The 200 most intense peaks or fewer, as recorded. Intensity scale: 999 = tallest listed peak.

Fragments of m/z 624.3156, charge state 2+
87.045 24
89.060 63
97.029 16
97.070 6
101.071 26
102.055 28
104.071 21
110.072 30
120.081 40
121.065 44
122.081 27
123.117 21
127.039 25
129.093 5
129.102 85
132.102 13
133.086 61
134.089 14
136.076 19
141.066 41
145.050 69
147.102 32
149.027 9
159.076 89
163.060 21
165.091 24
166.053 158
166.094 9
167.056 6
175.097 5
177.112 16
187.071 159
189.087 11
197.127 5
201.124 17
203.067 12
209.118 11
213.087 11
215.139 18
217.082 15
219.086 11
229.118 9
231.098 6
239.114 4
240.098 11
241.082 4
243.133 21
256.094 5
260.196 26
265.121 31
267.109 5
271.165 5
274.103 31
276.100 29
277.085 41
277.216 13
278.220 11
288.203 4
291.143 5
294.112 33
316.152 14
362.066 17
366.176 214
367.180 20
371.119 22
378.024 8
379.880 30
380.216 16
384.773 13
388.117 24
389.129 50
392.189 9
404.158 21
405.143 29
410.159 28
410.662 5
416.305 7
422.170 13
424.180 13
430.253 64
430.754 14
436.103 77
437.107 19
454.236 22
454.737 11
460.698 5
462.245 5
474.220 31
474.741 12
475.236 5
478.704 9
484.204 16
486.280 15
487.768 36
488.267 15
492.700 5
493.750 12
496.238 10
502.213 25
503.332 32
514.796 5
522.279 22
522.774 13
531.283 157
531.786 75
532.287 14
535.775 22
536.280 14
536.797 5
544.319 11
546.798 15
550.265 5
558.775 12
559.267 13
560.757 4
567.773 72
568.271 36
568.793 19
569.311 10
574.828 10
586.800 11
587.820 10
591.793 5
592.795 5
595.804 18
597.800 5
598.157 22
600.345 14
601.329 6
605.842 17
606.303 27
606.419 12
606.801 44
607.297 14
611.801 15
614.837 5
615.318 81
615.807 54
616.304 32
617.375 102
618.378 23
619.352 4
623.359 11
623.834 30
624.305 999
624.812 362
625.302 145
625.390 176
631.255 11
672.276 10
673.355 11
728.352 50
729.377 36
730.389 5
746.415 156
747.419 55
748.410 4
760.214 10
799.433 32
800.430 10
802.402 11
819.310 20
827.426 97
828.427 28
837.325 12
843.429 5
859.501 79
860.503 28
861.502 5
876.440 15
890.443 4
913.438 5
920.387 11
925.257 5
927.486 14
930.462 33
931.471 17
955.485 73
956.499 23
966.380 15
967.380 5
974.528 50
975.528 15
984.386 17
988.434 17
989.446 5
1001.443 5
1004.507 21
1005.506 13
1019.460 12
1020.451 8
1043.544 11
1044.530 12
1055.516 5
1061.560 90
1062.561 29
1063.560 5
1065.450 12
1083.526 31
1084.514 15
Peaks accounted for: 102.055 imm. E | 132.102 y1 | 159.076 a2 | 187.071 b2 | 256.094 b3-H2O | 260.196 y2 | 274.103 b3 | 316.152 SDL internal | 371.119 b4-H2O | 389.129 b4 | 430.253 y7++ | 430.754 y7++ isotope | 474.220 a5 | 484.204 b5-H2O | 486.280 NSRK internal | 487.768 y8++ | 488.267 y8++ isotope | 502.213 b5 | 503.332 y4 | 522.279 y9-H2O++ | 522.774 y9-NH3++ | 531.283 y9++ | 531.786 y9++ isotope | 532.287 y9++ 2nd isotope | 586.800 y10-H2O++ | 595.804 y10++ | 600.345 y5-NH3 | 615.807 precursor-NH3++ | 616.304 precursor-NH3++ isotope | 617.375 y5 | 618.378 y5 isotope | 631.255 b6 | 746.415 y6 | 747.419 y6 isotope | 859.501 y7 | 860.503 y7 isotope | 861.502 y7 2nd isotope | 974.528 y8 | 975.528 y8 isotope | 988.434 b9 | 989.446 b9 isotope | 1043.544 y9-H2O | 1044.530 y9-NH3 | 1061.560 y9 | 1062.561 y9 isotope | 1063.560 y9 2nd isotope
Possible sequences: {"GESDLENSRKL": "99%"}
Formula: C50H86N16O21
Precursor mass error: +1.0 ppm
Intensity explained: 27%
Cleavages seen: 9 of 10
Order not shown by the fragments: S8-R9

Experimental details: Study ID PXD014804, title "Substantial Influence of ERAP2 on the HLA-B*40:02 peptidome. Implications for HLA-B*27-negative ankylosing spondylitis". The sample derives from Homo sapiens. The sample: strain: HMy2.C1R transfected with HLA-B*40:02; material: B lymphoblastoid cells; extract: HLA class I-bound peptides (W6/32 immunoaffinity, acid elution). Note that the peptides were measured with no protease digestion. Recorded with HCD fragmentation (instrument: Q Exactive).